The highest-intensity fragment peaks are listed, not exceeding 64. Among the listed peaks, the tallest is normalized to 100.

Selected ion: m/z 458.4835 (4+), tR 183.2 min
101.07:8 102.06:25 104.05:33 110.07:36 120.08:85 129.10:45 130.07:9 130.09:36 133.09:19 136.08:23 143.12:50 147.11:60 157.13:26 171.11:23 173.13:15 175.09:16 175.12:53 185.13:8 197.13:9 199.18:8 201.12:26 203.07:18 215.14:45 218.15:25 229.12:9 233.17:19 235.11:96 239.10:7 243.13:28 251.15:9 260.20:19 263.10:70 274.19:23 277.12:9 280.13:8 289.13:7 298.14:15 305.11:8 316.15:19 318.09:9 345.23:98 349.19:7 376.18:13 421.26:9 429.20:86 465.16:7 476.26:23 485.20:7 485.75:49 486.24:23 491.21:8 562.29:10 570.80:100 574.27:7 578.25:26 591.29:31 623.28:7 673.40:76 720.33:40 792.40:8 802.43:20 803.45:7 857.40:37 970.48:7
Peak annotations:
y1+	147.11
y2+	218.15
y3+	349.19
y5+	591.29
y6+	720.33
y7+	857.40
y7++	429.20
y8+	970.48
y8++	485.75
y10++	570.80
b2+	263.10
b3+	376.18
b4+	491.21
b5+	578.25
y1-H2O+	129.10
y1-NH3+	130.09
y2-NH3+	201.12
y5-NH3+	574.27
y10-NH3++	562.29
a2+	235.11
LG-CO internal	143.12
LG internal	171.11
DS internal	203.07
ID internal	229.12
LH internal	251.15
IDS-H2O internal	298.14
IDS internal	316.15
GLLH internal	421.26
Q immonium	101.07
E immonium	102.06
M immonium	104.05
H immonium	110.07
F immonium	120.08
Sequences that fit:
* DFIDSLGLLHEQNMAK, 0.99
Modifications: none | Chemical formula: C80H127N21O26S | Error: +3.7 ppm | Explained intensity: 63% | Organism: Homo sapiens

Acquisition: The origin of the sample is Homo sapiens. Recorded for this sample: material: colorectal tissue, microdissected cells (FFPE); clinical group: adenoma. The protease here was trypsin. Fragmentation was done with HCD.